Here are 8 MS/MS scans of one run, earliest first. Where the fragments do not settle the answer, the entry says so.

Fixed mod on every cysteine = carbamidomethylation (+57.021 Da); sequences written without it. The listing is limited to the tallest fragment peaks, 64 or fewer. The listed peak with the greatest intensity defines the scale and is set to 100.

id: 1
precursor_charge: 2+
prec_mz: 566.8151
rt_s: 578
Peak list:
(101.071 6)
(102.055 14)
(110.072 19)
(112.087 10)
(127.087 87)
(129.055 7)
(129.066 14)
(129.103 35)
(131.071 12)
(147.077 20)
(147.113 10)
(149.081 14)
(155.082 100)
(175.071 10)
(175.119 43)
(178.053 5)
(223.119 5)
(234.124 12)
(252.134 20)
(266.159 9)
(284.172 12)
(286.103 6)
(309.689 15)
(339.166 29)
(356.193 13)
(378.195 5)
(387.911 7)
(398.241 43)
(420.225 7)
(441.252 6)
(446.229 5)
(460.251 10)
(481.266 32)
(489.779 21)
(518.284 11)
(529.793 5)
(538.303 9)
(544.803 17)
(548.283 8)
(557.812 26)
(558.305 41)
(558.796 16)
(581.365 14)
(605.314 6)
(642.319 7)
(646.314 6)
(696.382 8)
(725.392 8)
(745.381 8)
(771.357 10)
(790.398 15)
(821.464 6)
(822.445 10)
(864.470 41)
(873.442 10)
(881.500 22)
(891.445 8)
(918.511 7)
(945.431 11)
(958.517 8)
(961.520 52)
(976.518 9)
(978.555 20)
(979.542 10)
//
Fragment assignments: 175.119 = y1+ +R; 460.251 = y4+ +PTS; 881.500 = y8+; 441.252 = y8++; 978.555 = y9+ +P; 489.779 = y9++; 538.303 = y10++ +P; 155.082 = b2+ +GP; 252.134 = b3+ +P; 420.225 = b5+ +PA; 958.517 = b10+; 696.382 = y6-NH3+; 864.470 = y8-NH3+; 961.520 = y9-NH3+; 481.266 = y9-NH3++; 529.793 = y10-NH3++; 234.124 = b3-H2O+; 127.087 = a2+; 557.812 = parent-H2O++; 558.305 = parent-NH3++; 112.087 = imm R-NH3
Possible peptides:
  GPPPAPRPTSR - high, 99%

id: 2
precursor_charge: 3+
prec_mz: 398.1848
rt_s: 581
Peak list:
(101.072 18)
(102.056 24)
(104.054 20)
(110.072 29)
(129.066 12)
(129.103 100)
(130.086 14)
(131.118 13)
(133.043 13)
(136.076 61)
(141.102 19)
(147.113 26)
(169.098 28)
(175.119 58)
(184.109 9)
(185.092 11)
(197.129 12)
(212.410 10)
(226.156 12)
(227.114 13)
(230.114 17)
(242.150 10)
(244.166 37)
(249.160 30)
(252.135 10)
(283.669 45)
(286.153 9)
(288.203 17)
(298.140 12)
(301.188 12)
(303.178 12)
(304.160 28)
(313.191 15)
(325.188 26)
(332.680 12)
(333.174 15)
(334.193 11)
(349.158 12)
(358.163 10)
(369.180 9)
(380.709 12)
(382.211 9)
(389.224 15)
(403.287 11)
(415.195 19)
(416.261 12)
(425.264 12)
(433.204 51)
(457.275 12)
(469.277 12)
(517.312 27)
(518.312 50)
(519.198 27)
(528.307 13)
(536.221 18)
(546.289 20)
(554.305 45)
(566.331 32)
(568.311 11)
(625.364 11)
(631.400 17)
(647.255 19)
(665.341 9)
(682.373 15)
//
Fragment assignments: 175.119 = y1+ +R; 304.160 = y2+ +E; 433.204 = y3+ +E; 546.289 = y4+ +L; 519.198 = b4+; 647.255 = b5+ +Q; 286.153 = y2-H2O+; 415.195 = y3-H2O+; 227.114 = b2-NH3+; 101.072 = imm Q; 102.056 = imm E; 133.043 = imm C(cam)
Possible peptides:
  SRCDQLEER - high, 99%

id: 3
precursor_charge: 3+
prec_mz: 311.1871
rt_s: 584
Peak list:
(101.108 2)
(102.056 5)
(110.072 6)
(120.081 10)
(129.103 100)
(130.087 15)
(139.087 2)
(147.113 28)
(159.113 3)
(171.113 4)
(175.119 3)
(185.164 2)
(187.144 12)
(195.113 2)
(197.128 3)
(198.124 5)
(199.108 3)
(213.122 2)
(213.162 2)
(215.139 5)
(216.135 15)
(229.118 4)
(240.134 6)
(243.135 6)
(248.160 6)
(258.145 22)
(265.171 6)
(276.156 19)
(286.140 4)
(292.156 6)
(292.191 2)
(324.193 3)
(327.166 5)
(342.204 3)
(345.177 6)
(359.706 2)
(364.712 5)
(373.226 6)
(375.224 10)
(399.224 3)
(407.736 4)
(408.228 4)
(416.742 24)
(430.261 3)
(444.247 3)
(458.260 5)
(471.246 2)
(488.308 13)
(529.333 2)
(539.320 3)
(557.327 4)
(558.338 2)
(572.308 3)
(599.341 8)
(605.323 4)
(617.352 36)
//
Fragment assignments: 147.113 = y1+ +K; 276.156 = y2+ +E; 375.224 = y3+ +V; 488.308 = y4+ +L; 617.352 = y5+ +E; 373.226 = y6++ +K; 416.742 = y7++ +S; 444.247 = b4+; 557.327 = b5+ +L; 129.103 = y1-H2O+; 130.087 = y1-NH3+; 258.145 = y2-H2O+; 599.341 = y5-H2O+; 364.712 = y6-NH3++; 407.736 = y7-H2O++; 408.228 = y7-NH3++; 539.320 = b5-H2O+; 159.113 = a2+; 529.333 = a5+; 185.164 = int. LV-CO; 198.124 = int. SK-H2O; 213.162 = int. LV; 215.139 = int. EL-CO; 216.135 = int. SK; 229.118 = int. VE; 243.135 = int. EL; 324.193 = int. ELV-H2O; 327.166 = int. SKE-H2O; 342.204 = int. ELV; 345.177 = int. SKE; 458.260 = int. SKEL; 471.246 = int. ELVE; 101.108 = imm K; 102.056 = imm E
Possible peptides:
  VSKELVEK - high, 99%

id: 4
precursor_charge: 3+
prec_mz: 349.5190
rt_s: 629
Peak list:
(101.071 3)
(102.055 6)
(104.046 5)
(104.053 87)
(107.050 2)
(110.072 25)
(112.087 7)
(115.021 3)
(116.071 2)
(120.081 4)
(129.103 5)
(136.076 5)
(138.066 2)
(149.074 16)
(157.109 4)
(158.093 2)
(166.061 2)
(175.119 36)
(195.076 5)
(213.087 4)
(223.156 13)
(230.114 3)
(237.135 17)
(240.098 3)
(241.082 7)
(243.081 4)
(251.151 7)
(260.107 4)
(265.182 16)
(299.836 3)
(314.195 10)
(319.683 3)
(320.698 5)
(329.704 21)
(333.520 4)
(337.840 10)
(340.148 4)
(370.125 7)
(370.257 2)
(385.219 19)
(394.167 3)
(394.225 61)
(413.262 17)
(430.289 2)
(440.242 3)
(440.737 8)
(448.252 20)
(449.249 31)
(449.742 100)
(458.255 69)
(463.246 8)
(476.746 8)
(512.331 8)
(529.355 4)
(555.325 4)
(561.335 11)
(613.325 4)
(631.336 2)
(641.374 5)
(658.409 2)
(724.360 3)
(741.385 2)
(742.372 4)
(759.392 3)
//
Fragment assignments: 175.119 = y1+ +R; 430.289 = y3+ +VR; 529.355 = y4+ +V; 265.182 = y4++; 329.704 = y5++ +E; 394.225 = y6++ +E; 458.255 = y7++ +Q; 260.107 = b2+ +MQ; 157.109 = y1-H2O+; 158.093 = y1-NH3+; 314.195 = y2-NH3+; 413.262 = y3-NH3+; 512.331 = y4-NH3+; 641.374 = y5-NH3+; 320.698 = y5-H2O++; 385.219 = y6-H2O++; 449.249 = y7-H2O++; 449.742 = y7-NH3++; 243.081 = b2-NH3+; 101.071 = imm Q; 102.055 = imm E; 104.053 = imm M; 112.087 = imm R-NH3
Possible peptides:
  MQEEVVRR - high, 99%

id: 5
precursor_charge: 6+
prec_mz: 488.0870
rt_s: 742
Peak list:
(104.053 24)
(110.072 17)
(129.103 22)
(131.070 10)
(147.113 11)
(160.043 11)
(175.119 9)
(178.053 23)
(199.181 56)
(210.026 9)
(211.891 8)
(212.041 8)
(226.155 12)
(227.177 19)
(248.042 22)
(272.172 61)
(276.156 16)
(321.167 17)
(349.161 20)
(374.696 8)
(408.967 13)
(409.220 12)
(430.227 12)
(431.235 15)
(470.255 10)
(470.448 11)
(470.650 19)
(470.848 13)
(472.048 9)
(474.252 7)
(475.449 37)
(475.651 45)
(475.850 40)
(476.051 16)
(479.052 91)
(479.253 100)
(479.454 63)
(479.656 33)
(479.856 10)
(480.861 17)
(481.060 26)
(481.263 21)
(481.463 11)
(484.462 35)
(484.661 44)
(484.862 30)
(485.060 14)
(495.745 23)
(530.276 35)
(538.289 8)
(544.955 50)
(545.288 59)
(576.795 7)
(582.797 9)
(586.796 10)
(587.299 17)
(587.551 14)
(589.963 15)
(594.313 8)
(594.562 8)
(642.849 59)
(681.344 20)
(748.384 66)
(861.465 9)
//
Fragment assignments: 175.119 = y1+ +R; 272.172 = y2+ +P; 530.276 = y10++; 642.849 = y12++ +PK; 544.955 = y16+++; 495.745 = b12++; 586.796 = b14-H2O++; 349.161 = int. PGGH; 104.053 = imm M; 110.072 = imm H; 545.288 = y16+++ iso1
Possible peptides:
  MPGGPKPGGGPGLSTPGGHPKPPHRGGGEPR - low, 60%

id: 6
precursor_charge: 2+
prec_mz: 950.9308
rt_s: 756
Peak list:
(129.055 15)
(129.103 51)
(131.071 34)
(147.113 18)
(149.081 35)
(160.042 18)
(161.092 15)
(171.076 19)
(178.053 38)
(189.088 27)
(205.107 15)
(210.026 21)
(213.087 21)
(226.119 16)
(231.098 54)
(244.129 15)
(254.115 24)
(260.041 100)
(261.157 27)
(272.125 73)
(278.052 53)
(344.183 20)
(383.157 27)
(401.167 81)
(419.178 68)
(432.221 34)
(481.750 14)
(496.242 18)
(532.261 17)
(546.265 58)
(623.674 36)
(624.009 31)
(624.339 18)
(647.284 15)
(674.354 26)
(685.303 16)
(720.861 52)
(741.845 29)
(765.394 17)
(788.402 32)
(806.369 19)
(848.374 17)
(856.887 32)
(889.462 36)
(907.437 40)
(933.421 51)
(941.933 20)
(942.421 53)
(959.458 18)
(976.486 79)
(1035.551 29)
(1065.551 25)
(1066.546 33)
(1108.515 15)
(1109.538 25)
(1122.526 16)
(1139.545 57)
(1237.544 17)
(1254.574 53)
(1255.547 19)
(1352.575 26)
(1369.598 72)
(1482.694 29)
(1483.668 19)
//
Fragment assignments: 147.113 = y1+ +K; 261.157 = y2+ +N; 432.221 = y4+ +GN; 546.265 = y5+ +N; 674.354 = y6+ +K; 788.402 = y7+ +N; 976.486 = y9+ +ST; 1139.545 = y10+ +Y; 1254.574 = y11+ +D; 1369.598 = y12+ +D; 685.303 = y12++; 1482.694 = y13+ +L; 741.845 = y13++; 806.369 = y14++ +E; 856.887 = y15++ +T; 189.088 = b2+ +ST; 419.178 = b4+ +TE; 532.261 = b5+ +L; 647.284 = b6+ +D; 129.103 = y1-H2O+; 244.129 = y2-NH3+; 959.458 = y9-NH3+; 1122.526 = y10-NH3+; 1237.544 = y11-NH3+; 1352.575 = y12-NH3+; 848.374 = y15-NH3++; 171.076 = b2-H2O+; 272.125 = b3-H2O+; 401.167 = b4-H2O+; 161.092 = a2+; 941.933 = parent-H2O++; 942.421 = parent-NH3++; 213.087 = int. TE-H2O; 231.098 = int. TE; 344.183 = int. TEL
Possible peptides:
  STTELDDYSTNKNGNNK - high, 99%

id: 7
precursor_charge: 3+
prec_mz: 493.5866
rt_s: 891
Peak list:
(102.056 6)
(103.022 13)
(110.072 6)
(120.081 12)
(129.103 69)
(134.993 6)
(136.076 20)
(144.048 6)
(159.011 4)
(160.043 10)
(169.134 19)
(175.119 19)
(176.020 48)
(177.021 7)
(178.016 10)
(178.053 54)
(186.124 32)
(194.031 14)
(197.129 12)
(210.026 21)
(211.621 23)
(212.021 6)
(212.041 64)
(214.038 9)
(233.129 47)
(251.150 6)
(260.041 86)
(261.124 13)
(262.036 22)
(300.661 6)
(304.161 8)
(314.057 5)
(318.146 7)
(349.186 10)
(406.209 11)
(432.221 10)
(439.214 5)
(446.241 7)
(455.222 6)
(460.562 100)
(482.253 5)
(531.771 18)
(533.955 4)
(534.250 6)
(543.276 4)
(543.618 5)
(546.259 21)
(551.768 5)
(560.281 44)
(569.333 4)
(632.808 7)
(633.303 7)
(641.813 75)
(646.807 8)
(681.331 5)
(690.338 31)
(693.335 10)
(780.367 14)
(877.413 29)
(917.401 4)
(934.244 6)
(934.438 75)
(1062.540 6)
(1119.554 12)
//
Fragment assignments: 175.119 = y1+ +R; 304.161 = y2+ +E; 432.221 = y3+ +Q; 546.259 = y4+ +N; 693.335 = y5+ +F; 780.367 = y6+ +S; 877.413 = y7+ +P; 439.214 = y7++; 934.438 = y8+ +G; 1062.540 = y9+ +K; 531.771 = y9++; 1119.554 = y10+ +G; 560.281 = y10++; 641.813 = y11++ +Y; 690.338 = y12++ +P; 460.562 = y12+++; 197.129 = b2+ +VP; 917.401 = y8-NH3+; 551.768 = y10-NH3++; 632.808 = y11-H2O++; 633.303 = y11-NH3++; 681.331 = y12-H2O++; 169.134 = a2+; 318.146 = int. PYG; 349.186 = int. YGK; 406.209 = int. YGKG; 446.241 = int. PYGK; 102.056 = imm E; 120.081 = imm F; 136.076 = imm Y
Possible peptides:
  VPYGKGPSFNQER - high, 99%

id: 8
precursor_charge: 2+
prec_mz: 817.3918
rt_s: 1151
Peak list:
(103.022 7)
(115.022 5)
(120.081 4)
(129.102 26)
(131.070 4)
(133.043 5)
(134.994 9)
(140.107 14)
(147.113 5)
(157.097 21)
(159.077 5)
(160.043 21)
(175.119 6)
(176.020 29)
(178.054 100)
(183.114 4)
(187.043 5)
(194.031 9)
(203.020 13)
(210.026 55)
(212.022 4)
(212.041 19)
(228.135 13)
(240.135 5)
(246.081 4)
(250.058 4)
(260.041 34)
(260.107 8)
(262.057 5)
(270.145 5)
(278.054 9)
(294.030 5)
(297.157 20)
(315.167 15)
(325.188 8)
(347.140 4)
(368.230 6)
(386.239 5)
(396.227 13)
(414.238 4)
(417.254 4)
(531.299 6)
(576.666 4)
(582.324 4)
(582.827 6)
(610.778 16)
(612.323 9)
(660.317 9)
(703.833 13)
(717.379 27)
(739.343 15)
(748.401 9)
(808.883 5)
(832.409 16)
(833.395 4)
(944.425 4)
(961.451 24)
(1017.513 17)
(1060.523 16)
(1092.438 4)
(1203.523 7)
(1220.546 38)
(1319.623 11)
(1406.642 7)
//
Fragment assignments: 147.113 = y1+ +K; 417.254 = y3+ +NR; 531.299 = y4+ +N; 717.379 = y5+ +W; 832.409 = y6+ +D; 961.451 = y7+ +E; 1060.523 = y8+ +V; 1220.546 = y9+ +C; 610.778 = y9++; 1319.623 = y10+ +V; 660.317 = y10++; 1406.642 = y11+ +S; 703.833 = y11++; 739.343 = y12++ +A; 157.097 = b2+ +GV; 228.135 = b3+ +A; 315.167 = b4+ +S; 414.238 = b5+ +V; 944.425 = y7-NH3+; 1203.523 = y9-NH3+; 297.157 = b4-H2O+; 396.227 = b5-H2O+; 129.102 = a2+; 386.239 = a5+; 808.883 = parent-NH3++; 159.077 = int. AS; 260.107 = int. VC; 347.140 = int. SVC; 133.043 = imm C(cam)
Possible peptides:
  GVASVCVEDWNNRK - high, 99%

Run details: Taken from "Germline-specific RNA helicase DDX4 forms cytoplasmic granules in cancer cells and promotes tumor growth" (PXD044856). This one is from Homo sapiens. Immunoprecipitation with anti-DDX4 or control IgG; peptides separated on a 15 cm C18 nano-column with a 40 min gradient on Easy-nLC1200 coupled to Q Exactive HF, data-dependent top-10 HCD. Experimental condition: treatment: anti-DDX4 immunoprecipitation; extract: immunoprecipitate. The protein sample was treated with trypsin for digestion. Peptide fragmentation: HCD.